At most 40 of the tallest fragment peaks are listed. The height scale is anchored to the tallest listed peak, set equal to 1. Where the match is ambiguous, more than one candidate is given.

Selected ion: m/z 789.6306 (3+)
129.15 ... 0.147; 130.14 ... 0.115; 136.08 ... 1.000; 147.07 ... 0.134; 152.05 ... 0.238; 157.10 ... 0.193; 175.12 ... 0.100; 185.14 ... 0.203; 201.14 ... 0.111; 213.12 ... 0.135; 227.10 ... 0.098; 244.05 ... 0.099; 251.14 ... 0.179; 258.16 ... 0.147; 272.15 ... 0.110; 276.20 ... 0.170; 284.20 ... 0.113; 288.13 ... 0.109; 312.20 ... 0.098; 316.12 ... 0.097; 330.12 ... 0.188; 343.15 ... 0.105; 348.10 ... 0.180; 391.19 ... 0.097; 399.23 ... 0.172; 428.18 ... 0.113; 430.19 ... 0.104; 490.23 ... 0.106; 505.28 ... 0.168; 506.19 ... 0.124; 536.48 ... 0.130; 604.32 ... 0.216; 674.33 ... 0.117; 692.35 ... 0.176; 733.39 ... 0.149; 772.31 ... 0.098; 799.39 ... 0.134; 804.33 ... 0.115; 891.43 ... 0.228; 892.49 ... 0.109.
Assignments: -
Leading candidate: not identified

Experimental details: organism=Mus musculus. Analysis was carried out on Orbitrap Fusion Lumos. Expect fragment mass errors of up to 0.5 m/z.